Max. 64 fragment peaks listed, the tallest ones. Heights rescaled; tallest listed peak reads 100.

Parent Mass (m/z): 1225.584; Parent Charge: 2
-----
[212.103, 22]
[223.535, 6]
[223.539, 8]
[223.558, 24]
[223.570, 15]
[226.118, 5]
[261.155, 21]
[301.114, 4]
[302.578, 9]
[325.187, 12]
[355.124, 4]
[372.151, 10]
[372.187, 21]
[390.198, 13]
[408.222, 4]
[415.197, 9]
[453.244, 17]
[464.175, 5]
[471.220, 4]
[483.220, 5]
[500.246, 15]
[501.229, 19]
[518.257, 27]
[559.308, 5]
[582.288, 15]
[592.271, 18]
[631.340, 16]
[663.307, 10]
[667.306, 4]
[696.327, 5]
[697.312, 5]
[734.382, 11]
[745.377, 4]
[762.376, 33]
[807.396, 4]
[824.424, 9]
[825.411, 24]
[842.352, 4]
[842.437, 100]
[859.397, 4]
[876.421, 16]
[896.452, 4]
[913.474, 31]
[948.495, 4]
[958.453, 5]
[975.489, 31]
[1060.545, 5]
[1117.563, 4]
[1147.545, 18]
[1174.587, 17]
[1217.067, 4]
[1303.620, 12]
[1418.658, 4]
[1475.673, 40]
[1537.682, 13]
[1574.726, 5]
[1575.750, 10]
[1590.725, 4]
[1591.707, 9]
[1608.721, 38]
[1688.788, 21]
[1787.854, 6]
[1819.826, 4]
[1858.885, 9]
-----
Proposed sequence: KYGQDAVNVGDEGGFAPNIQENK
Probability correct: 99%
Explained intensity: 85%
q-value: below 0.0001
Source protein: phosphopyruvate hydratase (KK1_010181, A0A151TV65)
Position in protein: 213-235
Organism: Cajanus cajan
Neutral mass: 2449.153 Da
Order taken from the database: K1-D5, N22-K23
Ion assignments:
212.103,PN internal
261.155,y2
301.114,GQD internal
325.187,PNI internal
372.151,QEN internal
372.187,y3-18
390.198,y3
453.244,PNIQ internal
464.175,YGQD internal
500.246,y4-18
501.229,y4-17
518.257,y4
582.288,PNIQE internal
592.271,b5
631.340,y5
663.307,b6
667.306,b13^2
696.327,PNIQEN internal
734.382,a7
745.377,y6
762.376,b7
824.424,y7-18
825.411,y7-17
842.437,y7
859.397,b8-17
876.421,b8
896.452,y8-17
913.474,y8
958.453,b9-17
975.489,b9
1060.545,y9
1117.563,y10
1147.545,b11
1174.587,y11
1217.067,prec-17^2
1303.620,y12
1418.658,y13
1475.673,y14
1537.682,b15
1590.725,b16-18
1591.707,b16-17
1608.721,b16
1688.788,y16
1787.854,y17
1819.826,b18
1858.885,y18

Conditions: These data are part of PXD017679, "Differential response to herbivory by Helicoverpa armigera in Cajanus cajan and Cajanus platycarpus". organism=Cajanus cajan. Conditions of this sample: material: leaf. enzyme=trypsin. These spectra were measured on Q Exactive HF.